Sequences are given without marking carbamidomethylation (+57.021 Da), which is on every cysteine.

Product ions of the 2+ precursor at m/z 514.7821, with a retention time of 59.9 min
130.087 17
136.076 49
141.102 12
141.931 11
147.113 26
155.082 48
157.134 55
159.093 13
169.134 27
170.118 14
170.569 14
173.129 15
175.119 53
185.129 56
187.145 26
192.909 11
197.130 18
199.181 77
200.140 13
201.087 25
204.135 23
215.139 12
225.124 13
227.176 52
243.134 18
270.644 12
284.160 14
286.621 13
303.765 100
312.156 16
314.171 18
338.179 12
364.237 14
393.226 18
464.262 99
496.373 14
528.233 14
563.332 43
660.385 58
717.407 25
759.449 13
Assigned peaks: [(175.12, "y(1)"), (284.16, "a(3)"), (312.16, "b(3)"), (393.23, "y(3)"), (464.26, "y(4)"), (563.33, "y(5)"), (660.39, "y(6)"), (717.41, "y(7)")]
Best candidate: [Gln->pyro-Glu]-QSIGPVAAFR [0.98]
Elemental formula: C47H73N13O13; Calculated monoisotopic mass: 1027.5451 Da; Precursor mass error: +4.4 ppm; Explained intensity: 28%; Species: Equus caballus

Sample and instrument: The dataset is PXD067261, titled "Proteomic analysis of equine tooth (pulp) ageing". The specimen is from Equus caballus. Sample details: material: dental pulp of cheek tooth; extract: guanidine hydrochloride extract. The digestion used trypsin. MS used: Q Exactive HF.